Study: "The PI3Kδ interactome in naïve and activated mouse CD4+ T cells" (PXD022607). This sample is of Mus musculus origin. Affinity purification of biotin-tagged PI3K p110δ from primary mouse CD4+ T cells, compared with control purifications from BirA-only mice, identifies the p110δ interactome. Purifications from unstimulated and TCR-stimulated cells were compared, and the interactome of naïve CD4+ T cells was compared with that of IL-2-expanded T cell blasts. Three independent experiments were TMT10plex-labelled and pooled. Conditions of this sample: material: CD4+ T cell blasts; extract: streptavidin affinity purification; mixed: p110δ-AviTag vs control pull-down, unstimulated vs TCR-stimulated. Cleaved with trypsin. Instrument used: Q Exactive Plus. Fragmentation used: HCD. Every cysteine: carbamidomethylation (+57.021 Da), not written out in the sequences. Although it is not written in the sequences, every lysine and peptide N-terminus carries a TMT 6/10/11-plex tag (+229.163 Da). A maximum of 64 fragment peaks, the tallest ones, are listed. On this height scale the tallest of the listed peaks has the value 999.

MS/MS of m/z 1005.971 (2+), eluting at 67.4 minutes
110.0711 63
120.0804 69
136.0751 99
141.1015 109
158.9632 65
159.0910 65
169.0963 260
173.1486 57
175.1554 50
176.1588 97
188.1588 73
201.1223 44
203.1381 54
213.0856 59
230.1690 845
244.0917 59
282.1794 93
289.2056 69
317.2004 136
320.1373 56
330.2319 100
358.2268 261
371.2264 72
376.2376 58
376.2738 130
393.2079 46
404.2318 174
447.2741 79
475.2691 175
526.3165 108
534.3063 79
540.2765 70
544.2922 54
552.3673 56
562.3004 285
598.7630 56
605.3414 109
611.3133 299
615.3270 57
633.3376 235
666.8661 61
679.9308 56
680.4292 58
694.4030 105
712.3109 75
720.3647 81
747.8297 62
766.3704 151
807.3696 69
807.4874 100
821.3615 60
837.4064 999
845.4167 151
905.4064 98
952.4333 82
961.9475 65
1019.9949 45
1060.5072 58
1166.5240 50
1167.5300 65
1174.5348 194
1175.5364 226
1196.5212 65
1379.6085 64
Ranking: no peptide assigned
Observed mass: 2009.927 Da